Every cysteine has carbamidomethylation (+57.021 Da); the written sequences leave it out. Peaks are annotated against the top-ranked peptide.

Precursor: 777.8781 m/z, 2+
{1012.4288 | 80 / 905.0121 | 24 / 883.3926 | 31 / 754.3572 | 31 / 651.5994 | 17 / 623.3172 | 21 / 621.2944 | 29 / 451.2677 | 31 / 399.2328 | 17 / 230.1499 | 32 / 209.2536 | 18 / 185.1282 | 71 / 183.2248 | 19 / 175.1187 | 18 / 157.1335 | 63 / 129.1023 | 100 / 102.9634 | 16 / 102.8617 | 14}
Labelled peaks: 175.1187 is y1 +R, 451.2677 is y3 +YI, 623.3172 is y5 +GD, 754.3572 is y6 +M, 883.3926 is y7 +E, 1012.4288 is y8 +E, 621.2944 is y10^2+ +TK, 185.1282 is b2 +AI, 157.1335 is a2, 230.1499 is int. TK
Suggested sequence: AIETKEEMGDYIR
Confidence in the match: almost certain
PTMs: none | Elemental formula: C66H107N17O24S | Theoretical neutral mass: 1553.7396 Da | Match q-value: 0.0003 | Source protein: Coiled-coil domain-containing protein 93 (CCDC93, Q567U6) | Protein positions: 127-139 | Organism: Homo sapiens | Observed mass: 1553.742 Da | Order not fixed by the main ion series: A1-I2, T4-K5, G9-D10, Y11-I12

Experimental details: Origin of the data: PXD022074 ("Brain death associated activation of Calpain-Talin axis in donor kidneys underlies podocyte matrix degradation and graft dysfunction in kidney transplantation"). The sample was taken from Homo sapiens. Recorded for this sample: run type: fraction series; material: kidney cortex biopsy, pooled; fraction: gel slice 09. The digestion used trypsin. Instrument = Q Exactive HF.